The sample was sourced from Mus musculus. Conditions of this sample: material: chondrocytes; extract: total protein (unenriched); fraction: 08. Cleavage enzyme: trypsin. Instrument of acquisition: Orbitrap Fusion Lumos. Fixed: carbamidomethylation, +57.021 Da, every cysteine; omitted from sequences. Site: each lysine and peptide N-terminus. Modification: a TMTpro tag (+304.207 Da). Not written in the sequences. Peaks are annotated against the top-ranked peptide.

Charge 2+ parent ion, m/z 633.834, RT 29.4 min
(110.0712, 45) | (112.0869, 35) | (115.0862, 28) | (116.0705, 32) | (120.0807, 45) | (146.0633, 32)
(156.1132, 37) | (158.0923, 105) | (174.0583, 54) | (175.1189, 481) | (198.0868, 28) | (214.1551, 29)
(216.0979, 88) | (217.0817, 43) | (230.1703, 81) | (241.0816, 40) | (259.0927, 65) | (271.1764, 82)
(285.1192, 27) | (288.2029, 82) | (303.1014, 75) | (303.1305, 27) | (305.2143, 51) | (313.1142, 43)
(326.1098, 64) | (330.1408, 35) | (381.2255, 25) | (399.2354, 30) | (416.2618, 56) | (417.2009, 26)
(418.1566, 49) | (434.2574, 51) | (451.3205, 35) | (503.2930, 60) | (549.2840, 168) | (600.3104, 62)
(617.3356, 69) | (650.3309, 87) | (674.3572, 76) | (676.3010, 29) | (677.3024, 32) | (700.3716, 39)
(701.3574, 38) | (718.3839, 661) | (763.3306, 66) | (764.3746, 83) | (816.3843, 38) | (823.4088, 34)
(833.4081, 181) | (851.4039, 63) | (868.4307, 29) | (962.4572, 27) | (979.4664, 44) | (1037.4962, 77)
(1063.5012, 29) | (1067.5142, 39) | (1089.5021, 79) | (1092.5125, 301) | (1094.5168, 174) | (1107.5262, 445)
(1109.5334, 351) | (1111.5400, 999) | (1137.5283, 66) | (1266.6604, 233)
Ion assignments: 175.1189 y1, 288.2029 y2, 416.2618 y3, 503.2930 y4, 617.3356 y5, 718.3839 y6, 833.4081 y7, 434.2574 b1, 549.2840 b2, 650.3309 b3, 764.3746 b4, 851.4039 b5, 979.4664 b6, 158.0923 y1-NH3, 271.1764 y2-NH3, 399.2354 y3-NH3, 600.3104 y5-NH3, 700.3716 y6-H2O, 701.3574 y6-NH3, 816.3843 y7-NH3, 823.4088 a5, 1266.6604 precursor, 285.1192 TNS-H2O internal, 303.1305 TNS internal, 330.1408 NSQ internal, 418.1566 DTNS internal, 112.0869 Imm-R-NH3, 305.2143 whole tag
Match: EDTNSQLR [high]
Chemical formula: C45[13C]7H88N14[15N]2O20; Calculated monoisotopic mass: 1265.6536 Da; Explained intensity: 44%; Bonds covered: 7 of 7; From protein: Brother of CDO (Boc, Q6AZB0); Position in protein: 961-968; Taxon: Mus musculus; Precursor neutral mass: 1265.653 Da; Stretches of unproven order: none